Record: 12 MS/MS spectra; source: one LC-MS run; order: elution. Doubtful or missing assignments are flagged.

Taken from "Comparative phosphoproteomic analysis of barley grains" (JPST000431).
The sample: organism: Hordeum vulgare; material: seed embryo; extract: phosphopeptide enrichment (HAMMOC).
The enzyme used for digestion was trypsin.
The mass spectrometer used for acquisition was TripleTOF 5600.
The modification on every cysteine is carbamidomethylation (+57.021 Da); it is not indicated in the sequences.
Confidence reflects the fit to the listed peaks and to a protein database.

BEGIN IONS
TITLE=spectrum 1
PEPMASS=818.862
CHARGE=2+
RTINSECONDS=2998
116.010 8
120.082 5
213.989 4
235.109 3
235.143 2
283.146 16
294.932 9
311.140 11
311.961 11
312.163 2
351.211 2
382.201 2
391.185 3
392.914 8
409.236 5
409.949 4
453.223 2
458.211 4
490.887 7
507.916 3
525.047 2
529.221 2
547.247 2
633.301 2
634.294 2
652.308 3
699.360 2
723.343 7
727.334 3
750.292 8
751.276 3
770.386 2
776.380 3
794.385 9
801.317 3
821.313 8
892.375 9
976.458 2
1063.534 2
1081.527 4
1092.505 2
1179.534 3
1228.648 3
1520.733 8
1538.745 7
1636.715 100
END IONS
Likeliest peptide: YFFSSLAASSS[Phospho]PHR
Confidence in the match: 65%
Close rivals: YFFSSLAAS[Phospho]SSPHR (15%); YFFSSLAASS[Phospho]SPHR (10%)
Fragment ions (first sequence): 409.236 -> y3+ | 750.292 -> y6+ | 892.375 -> y8+ | 1092.505 -> y10+ | 1179.534 -> y11+ | 311.140 -> b2+ | 458.211 -> b3+ | 652.308 -> y6-H3PO4+ | 723.343 -> y7-H3PO4+ | 794.385 -> y8-H3PO4+ | 1081.527 -> y11-H3PO4+ | 727.334 -> b6-H2O+ | 283.146 -> a2+ | 120.082 -> imm F

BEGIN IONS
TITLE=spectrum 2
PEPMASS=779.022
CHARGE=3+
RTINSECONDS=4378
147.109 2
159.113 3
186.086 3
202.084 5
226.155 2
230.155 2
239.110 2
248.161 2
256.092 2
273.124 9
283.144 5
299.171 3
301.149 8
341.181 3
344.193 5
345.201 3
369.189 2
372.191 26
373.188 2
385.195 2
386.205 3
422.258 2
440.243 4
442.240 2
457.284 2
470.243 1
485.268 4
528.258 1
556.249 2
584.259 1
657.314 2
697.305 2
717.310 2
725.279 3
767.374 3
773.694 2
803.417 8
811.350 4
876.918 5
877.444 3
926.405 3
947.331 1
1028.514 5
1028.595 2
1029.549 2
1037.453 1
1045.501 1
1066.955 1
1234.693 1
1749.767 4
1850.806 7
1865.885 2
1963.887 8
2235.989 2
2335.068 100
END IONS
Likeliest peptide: VSNAITEGCAHS[Phospho]PKPTYGHTK
Confidence in the match: 85%
Fragment ions: 248.161 -> y2+ | 442.240 -> y4+ | 803.417 -> y7+ | 1749.767 -> y15+ | 1850.806 -> y16+ | 1963.887 -> y17+ | 2235.989 -> y20+ | 301.149 -> b3+ | 372.191 -> b4+ | 485.268 -> b5+ | 230.155 -> y2-H2O+ | 876.918 -> y16-H3PO4++ | 1865.885 -> y17-H3PO4+ | 283.144 -> b3-H2O+ | 159.113 -> a2+ | 344.193 -> a4+ | 2335.068 -> p+ | 299.171 -> int(NAI) | 386.205 -> int(SNAI)

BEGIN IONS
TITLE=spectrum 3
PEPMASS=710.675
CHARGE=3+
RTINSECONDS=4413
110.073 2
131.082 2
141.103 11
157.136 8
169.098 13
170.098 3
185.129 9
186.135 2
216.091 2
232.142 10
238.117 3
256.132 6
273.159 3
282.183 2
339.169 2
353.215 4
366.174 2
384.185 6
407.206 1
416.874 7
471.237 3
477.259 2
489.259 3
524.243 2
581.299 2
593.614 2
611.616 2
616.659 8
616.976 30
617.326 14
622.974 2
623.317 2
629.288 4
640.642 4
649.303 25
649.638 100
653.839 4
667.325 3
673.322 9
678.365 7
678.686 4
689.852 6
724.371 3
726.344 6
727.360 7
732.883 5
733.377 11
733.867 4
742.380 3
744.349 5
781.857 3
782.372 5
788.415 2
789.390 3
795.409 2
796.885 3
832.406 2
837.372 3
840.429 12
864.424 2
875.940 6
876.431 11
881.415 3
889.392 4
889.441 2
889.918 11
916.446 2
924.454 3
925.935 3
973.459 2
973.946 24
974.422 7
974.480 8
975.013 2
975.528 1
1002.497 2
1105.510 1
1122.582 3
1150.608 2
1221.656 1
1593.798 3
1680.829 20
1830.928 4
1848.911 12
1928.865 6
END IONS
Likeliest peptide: IAPASQSASS[Phospho]LHRPASQEGR
Confidence in the match: 35%
Close rivals: IAPASQSAS[Phospho]SLHRPASQEGR (35%); IAPASQSASSLHRPAS[Phospho]QEGR (15%); IAPASQS[Phospho]ASSLHRPASQEGR (5%)
Fragment ions (first sequence): 232.142 -> y2+ | 744.349 -> y7+ | 1150.608 -> y10+ | 781.857 -> y14++ | 889.392 -> y16++ | 973.459 -> y18++ | 649.303 -> y18+++ | 185.129 -> b2+ | 282.183 -> b3+ | 353.215 -> b4+ | 471.237 -> y4-H2O+ | 629.288 -> y6-H2O+ | 726.344 -> y7-H2O+ | 653.839 -> y12-H3PO4++ | 732.883 -> y14-H3PO4++ | 796.885 -> y15-H3PO4++ | 837.372 -> y15-NH3++ | 840.429 -> y16-H3PO4++ | 875.940 -> y17-H3PO4++ | 1928.865 -> y18-NH3+ | 924.454 -> y18-H3PO4++ | 795.409 -> b9-H2O+ | 876.431 -> b17-H2O++ | 157.136 -> a2+ | 384.185 -> int(PASQ) | 110.073 -> imm H

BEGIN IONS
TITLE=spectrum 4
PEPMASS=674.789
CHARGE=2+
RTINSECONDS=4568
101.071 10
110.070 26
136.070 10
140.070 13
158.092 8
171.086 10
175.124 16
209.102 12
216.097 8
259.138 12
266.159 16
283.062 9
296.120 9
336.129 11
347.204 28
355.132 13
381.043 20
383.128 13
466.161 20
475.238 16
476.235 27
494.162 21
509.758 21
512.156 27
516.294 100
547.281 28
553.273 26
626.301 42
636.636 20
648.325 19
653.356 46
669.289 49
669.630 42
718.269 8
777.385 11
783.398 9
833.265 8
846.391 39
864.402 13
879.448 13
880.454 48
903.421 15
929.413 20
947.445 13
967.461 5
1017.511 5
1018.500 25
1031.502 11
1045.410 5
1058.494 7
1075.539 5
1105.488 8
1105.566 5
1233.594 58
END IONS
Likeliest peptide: GASSS[Phospho]PEHPLMR
Confidence in the match: 55%
Close rivals: GASS[Phospho]SPEHPLMR (30%)
Fragment ions (first sequence): 516.294 -> y4+ | 653.356 -> y5+ | 879.448 -> y7+ | 216.097 -> b3+ | 158.092 -> y1-NH3+ | 101.071 -> a2+ | 110.070 -> imm H

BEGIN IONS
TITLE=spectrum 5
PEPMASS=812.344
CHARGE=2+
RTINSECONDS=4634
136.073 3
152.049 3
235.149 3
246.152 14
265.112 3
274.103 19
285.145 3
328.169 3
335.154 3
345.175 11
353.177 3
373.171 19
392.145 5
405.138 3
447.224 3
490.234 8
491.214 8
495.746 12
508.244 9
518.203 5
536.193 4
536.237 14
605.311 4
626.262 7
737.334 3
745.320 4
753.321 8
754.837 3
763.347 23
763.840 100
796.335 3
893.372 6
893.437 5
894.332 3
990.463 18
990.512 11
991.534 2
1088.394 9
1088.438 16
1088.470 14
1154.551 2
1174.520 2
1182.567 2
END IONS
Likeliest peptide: TGDVYPPSAS[Phospho]AHDAR
Confidence in the match: 50%
Close rivals: TGDVYPPS[Phospho]ASAHDAR (35%)
Fragment ions (first sequence): 246.152 -> y2+ | 894.332 -> y8+ | 1088.438 -> y10+ | 626.262 -> y11++ | 274.103 -> b3+ | 373.171 -> b4+ | 536.237 -> b5+ | 893.437 -> y9-H3PO4+ | 447.224 -> y9-H3PO4++ | 990.463 -> y10-H3PO4+ | 495.746 -> y10-H3PO4++ | 753.321 -> y14-NH3++ | 345.175 -> a4+ | 763.347 -> p-H3PO4++ | 136.073 -> imm Y

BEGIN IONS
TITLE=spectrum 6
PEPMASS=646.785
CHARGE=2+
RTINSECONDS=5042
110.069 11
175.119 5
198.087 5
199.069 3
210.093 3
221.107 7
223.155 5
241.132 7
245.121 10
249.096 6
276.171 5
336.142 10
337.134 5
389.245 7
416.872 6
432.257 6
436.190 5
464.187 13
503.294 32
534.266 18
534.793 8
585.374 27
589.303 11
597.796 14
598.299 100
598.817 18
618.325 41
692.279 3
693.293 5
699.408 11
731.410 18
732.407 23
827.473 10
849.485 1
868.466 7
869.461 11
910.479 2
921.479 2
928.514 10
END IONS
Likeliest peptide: AGS[Phospho]EHIDAGLSR
Confidence in the match: 99%
Fragment ions: 175.119 -> y1+ | 432.257 -> y4+ | 503.294 -> y5+ | 618.325 -> y6+ | 731.410 -> y7+ | 868.466 -> y8+ | 245.121 -> y2-NH3+ | 198.087 -> b3-H3PO4+ | 464.187 -> b5-H3PO4+ | 597.796 -> p-H3PO4++ | 110.069 -> imm H

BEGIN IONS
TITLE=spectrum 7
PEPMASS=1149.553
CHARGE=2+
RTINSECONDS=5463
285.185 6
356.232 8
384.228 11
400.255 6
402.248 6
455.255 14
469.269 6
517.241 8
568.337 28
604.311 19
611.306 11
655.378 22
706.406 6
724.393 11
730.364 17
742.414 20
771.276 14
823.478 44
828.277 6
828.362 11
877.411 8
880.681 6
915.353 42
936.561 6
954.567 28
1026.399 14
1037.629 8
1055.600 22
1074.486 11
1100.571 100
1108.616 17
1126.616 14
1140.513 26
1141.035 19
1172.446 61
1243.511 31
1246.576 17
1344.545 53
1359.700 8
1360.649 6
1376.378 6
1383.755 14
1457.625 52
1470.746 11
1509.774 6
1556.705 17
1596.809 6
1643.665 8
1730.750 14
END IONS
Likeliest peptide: AAAVAALSSVLTAEQSGS[Phospho]SDNLR
Confidence in the match: 85%
Close rivals: AAAVAALSSVLTAEQSGSS[Phospho]DNLR (5%); AAAVAALSSVLTAEQS[Phospho]GSSDNLR (5%)
Fragment ions (first sequence): 402.248 -> y3+ | 604.311 -> y5+ | 915.353 -> y8+ | 1172.446 -> y10+ | 1243.511 -> y11+ | 1344.545 -> y12+ | 1457.625 -> y13+ | 1556.705 -> y14+ | 1730.750 -> y16+ | 384.228 -> b5+ | 455.255 -> b6+ | 568.337 -> b7+ | 655.378 -> b8+ | 742.414 -> b9+ | 954.567 -> b11+ | 1055.600 -> b12+ | 1383.755 -> b15+ | 1026.399 -> y9-NH3+ | 1074.486 -> y10-H3PO4+ | 1246.576 -> y12-H3PO4+ | 724.393 -> b9-H2O+ | 823.478 -> b10-H2O+ | 936.561 -> b11-H2O+ | 1108.616 -> b13-H2O+ | 1509.774 -> b17-H2O+ | 1596.809 -> b18-H3PO4+ | 356.232 -> a5+ | 1100.571 -> p-H3PO4++ | 1141.035 -> p-NH3++

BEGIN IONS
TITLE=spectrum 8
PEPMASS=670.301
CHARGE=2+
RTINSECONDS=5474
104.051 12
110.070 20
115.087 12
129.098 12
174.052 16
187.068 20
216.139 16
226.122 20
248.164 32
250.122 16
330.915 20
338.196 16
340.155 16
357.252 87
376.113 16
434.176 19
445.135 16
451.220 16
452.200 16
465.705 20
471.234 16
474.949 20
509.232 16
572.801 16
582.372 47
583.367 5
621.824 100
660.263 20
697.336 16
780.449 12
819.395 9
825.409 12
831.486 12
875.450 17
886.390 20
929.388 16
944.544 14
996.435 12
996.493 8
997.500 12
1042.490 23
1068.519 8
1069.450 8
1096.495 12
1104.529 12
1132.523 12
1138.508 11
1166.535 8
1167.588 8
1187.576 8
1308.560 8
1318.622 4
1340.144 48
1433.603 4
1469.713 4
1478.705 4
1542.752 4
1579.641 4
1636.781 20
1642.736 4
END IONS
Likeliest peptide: [Acetyl]-MDSSKS[Phospho]PQPLK
Confidence in the match: 45%
Close rivals: [Acetyl]-MDSS[Phospho]KSPQPLK (40%)
Fragment ions (first sequence): 357.252 -> y3+ | 582.372 -> y5+ | 1166.535 -> y10+ | 376.113 -> b3+ | 445.135 -> b4-H2O+ | 660.263 -> b6-H3PO4+ | 104.051 -> imm M

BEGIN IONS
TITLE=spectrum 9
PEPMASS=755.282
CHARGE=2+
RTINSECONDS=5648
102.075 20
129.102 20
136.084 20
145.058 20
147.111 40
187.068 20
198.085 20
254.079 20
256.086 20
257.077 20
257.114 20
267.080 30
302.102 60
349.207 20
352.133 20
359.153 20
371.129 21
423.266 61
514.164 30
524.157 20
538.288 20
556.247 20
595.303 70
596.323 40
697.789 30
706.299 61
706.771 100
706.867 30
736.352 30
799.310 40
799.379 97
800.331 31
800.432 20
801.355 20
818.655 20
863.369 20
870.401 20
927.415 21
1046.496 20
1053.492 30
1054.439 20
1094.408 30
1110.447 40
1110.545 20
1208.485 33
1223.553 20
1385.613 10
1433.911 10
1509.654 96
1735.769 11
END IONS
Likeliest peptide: DGEGGS[Phospho]GAGM[Oxidation]GDYLK
Confidence in the match: 99%
Fragment ions: 147.111 -> y1+ | 423.266 -> y3+ | 538.288 -> y4+ | 595.303 -> y5+ | 799.379 -> y7+ | 870.401 -> y8+ | 927.415 -> y9+ | 1094.408 -> y10+ | 1208.485 -> y12+ | 302.102 -> b3+ | 129.102 -> y1-H2O+ | 145.058 -> a2+ | 706.299 -> p-H3PO4++

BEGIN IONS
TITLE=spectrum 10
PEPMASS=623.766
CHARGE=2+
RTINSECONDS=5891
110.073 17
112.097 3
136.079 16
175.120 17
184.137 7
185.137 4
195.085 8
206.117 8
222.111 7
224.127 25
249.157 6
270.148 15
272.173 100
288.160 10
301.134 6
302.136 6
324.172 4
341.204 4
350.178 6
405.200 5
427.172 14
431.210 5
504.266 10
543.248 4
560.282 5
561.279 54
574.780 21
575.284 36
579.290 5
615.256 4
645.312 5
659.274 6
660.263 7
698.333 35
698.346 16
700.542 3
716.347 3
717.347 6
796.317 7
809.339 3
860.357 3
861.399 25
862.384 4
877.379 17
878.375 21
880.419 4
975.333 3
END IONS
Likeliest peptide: SSLYHGYS[Phospho]PR
Confidence in the match: 99%
Fragment ions: 175.120 -> y1+ | 272.173 -> y2+ | 796.317 -> y6+ | 288.160 -> b3+ | 504.266 -> y4-H3PO4+ | 561.279 -> y5-H3PO4+ | 698.333 -> y6-H3PO4+ | 861.399 -> y7-H3PO4+ | 431.210 -> y7-H3PO4++ | 270.148 -> b3-H2O+ | 877.379 -> b8-H3PO4+ | 574.780 -> p-H3PO4++ | 615.256 -> p-NH3++ | 195.085 -> int(HG) | 110.073 -> imm H | 136.079 -> imm Y

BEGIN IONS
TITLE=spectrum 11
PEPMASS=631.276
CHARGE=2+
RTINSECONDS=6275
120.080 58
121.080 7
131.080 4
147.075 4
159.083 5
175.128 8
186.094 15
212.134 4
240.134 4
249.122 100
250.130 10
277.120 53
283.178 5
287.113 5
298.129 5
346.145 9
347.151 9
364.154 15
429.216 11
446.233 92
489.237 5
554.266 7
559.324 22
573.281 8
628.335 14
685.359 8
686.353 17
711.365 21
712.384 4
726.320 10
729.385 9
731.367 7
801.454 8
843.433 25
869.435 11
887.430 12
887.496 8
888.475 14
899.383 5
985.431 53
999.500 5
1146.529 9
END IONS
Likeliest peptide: FESATS[Phospho]LPSSR
Confidence in the match: 98%
Fragment ions: 446.233 -> y4+ | 559.324 -> y5+ | 726.320 -> y6+ | 985.431 -> y9+ | 277.120 -> b2+ | 364.154 -> b3+ | 429.216 -> y4-NH3+ | 628.335 -> y6-H3PO4+ | 729.385 -> y7-H3PO4+ | 346.145 -> b3-H2O+ | 249.122 -> a2+ | 120.080 -> imm F

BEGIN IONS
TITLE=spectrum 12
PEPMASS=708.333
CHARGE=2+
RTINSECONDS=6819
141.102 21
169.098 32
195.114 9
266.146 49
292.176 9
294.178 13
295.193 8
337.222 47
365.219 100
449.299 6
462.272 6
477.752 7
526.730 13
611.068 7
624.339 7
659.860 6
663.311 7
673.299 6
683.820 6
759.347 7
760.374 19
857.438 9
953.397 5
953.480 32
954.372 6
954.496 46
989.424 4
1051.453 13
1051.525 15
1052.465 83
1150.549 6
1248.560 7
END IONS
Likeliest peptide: APPVPPPPEGS[Phospho]YK
Confidence in the match: 80%
Close rivals: APPVPPPPEGSY[Phospho]K (10%)
Fragment ions (first sequence): 1051.453 -> y9+ | 169.098 -> b2+ | 365.219 -> b4+ | 462.272 -> b5+ | 953.480 -> y9-H3PO4+ | 141.102 -> a2+ | 337.222 -> a4+ | 195.114 -> int(PP)